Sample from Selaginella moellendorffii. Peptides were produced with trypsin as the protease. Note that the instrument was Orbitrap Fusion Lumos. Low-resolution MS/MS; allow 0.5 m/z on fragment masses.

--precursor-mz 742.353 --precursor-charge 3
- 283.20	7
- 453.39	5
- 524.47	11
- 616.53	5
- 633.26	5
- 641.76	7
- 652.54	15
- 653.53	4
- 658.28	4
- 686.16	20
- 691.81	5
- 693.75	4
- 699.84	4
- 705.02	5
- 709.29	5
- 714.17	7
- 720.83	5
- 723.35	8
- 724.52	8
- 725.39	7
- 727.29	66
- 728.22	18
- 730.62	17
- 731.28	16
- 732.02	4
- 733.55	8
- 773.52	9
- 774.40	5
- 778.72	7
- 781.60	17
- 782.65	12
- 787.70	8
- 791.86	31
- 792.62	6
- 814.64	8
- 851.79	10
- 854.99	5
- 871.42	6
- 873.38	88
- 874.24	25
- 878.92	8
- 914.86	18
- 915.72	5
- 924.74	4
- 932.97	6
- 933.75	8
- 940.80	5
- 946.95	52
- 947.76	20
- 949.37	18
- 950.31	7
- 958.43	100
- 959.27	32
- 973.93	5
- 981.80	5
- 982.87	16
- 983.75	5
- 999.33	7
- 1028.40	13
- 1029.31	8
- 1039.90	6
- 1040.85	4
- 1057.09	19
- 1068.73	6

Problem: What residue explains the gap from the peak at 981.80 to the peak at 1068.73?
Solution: Gap 86.93: serine (S), residue mass 87.03.

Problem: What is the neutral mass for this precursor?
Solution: Taking the proton mass 1.00728 off the m/z and then multiplying by 3 gives 2224.037 Da.

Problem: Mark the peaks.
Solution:
- y4, 524.47
- y5 +Q, 652.54
- y6 +E, 781.60
- y8 +SL, 981.80
- y9 +S, 1068.73
- y16++, 914.86
- y17++ +S, 958.43
- y18++ +Y, 1039.90
- b14++, 787.70
- b15++ +Q, 851.79
- b17++ +YV, 982.87
- a2, 283.20
- a7, 773.52
- y5 isotope, 653.53

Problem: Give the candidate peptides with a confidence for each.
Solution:
1. FYSSNSDDKLSSLEQYVSR, secure, 99%